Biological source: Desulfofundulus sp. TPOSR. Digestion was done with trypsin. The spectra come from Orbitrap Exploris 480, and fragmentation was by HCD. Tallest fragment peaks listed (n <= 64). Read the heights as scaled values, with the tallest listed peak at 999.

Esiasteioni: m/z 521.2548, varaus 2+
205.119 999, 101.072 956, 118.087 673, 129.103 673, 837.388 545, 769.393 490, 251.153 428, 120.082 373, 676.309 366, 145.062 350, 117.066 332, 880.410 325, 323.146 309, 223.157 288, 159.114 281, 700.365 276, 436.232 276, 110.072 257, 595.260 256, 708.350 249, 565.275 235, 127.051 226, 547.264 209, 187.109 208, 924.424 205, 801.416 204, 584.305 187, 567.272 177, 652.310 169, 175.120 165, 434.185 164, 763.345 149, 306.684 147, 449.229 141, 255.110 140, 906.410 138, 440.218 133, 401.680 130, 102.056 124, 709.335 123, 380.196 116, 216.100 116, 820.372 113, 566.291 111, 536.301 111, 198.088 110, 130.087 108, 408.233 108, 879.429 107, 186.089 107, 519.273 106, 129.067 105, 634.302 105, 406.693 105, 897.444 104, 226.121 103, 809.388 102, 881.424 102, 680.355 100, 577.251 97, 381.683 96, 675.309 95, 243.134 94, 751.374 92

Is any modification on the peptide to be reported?
Negative.

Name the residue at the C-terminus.
Valine, symbol V.

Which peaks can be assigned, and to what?
m/z 205.119: y_2
m/z 101.072: immonium Q
m/z 118.087: y_1
m/z 837.388: b_8
m/z 769.393: y_7
m/z 251.153: internal HI
m/z 145.062: b_2
m/z 117.066: a_2
m/z 880.410: y_8-NH3
m/z 323.146: internal GQH
m/z 223.157: internal HI-CO
m/z 436.232: internal GQHI
m/z 110.072: immonium H
m/z 595.260: b_6
m/z 708.350: b_7
m/z 127.051: b_2-H2O
m/z 187.109: y_2-H2O
m/z 924.424: b_9
m/z 584.305: y_5
m/z 449.229: y_8++
m/z 255.110: b_3-H2O
m/z 906.410: b_9-H2O
m/z 440.218: y_8-H2O++
m/z 102.056: immonium E
m/z 380.196: internal HIE
m/z 216.100: internal SQ
m/z 820.372: b_8-NH3
m/z 566.291: y_5-H2O
m/z 198.088: internal SQ-H2O
m/z 879.429: y_8-H2O
m/z 186.089: internal QG
m/z 897.444: y_8
m/z 680.355: a_7
m/z 577.251: b_6-H2O
m/z 243.134: internal IE
m/z 751.374: y_7-H2O

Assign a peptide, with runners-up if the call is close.
GSQGQHIESV [0.99]

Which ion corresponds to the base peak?
At m/z 205.119 the ion is y_2, which denotes the last 2 residues (SV), charge 1+.

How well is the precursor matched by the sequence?
Using the theoretical m/z of 521.2516, one obtains an error of +6.1 ppm.

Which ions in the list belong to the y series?
y1, y2, y5, y7 and y8.